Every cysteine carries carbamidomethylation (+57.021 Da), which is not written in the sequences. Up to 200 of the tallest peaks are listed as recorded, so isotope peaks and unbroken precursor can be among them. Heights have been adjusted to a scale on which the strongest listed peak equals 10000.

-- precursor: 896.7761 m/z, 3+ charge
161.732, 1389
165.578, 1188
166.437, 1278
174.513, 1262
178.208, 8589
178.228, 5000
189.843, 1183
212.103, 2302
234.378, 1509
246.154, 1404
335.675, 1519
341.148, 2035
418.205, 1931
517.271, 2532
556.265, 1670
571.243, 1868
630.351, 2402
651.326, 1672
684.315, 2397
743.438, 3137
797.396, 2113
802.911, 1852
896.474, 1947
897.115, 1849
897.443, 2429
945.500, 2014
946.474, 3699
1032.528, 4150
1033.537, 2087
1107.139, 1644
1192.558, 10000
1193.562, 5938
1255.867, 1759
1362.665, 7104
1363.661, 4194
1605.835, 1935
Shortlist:
1. PNETELIESAK[GG]GICSSDILVQDR (99%)
Mods: a diglycine remnant of ubiquitin on K11; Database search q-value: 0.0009; Protein: E3 ubiquitin-protein ligase RNF213 (RNF213, Q63HN8); Protein positions: 2905-2927; Protein's organism: Homo sapiens
What each peak is:
- y10, 1192.558
- y12, 1362.665
- y10 M+1, 1193.562
- y12 M+1, 1363.661
- y9, 1032.528
- y16^2, 946.474
- y6, 743.438
- y4, 517.271
- y5, 630.351
- b6, 684.315
- b2, 212.103
- b7, 797.396
- y9 M+1, 1033.537
- b3, 341.148
- y8, 945.500
- y3, 418.205
- b5, 571.243
- y13^2, 802.911

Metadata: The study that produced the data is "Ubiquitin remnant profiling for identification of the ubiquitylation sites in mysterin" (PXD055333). The sample derives from Homo sapiens. enzyme=trypsin. The fragmentation method was HCD, and the measurements were made on Orbitrap Fusion Lumos.